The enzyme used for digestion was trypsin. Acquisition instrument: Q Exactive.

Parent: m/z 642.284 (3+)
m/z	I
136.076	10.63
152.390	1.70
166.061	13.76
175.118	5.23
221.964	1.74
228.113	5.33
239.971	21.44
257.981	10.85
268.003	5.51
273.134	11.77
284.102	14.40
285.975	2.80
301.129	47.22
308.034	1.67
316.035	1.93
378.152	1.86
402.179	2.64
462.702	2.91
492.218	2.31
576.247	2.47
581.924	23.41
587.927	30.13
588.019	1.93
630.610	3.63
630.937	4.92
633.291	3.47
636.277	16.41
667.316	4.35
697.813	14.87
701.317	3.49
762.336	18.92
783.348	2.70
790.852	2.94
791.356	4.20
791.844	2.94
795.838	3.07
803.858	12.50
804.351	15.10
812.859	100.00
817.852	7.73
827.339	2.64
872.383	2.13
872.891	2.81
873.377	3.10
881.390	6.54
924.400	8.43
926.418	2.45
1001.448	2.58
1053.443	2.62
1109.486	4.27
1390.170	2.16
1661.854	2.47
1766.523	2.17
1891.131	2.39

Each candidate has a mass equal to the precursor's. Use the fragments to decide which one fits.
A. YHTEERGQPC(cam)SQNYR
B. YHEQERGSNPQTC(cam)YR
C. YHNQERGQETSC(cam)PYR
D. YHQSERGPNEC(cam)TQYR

A. Matched b and y ions stand at 15 for A, 4 for B, 5 for C and 4 for D.

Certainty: 0.99
Matched peaks:
mz,ion
175.12,y1
667.32,y5
827.34,y6
924.40,y7
462.70,y7^2
1109.49,y9
633.29,y10^2
697.81,y11^2
762.34,y12^2
812.86,y13^2
881.39,y14^2
587.93,y14^3
301.13,b2
402.18,b3
873.38,b7
1001.45,b8
803.86,y13-H2O^2
804.35,y13-NH3^2
872.38,y14-H2O^2
492.22,b8-H2O^2
273.13,a2
636.28,prec-H2O^3
136.08,immonium Y
872.89,y14-H2O^2+i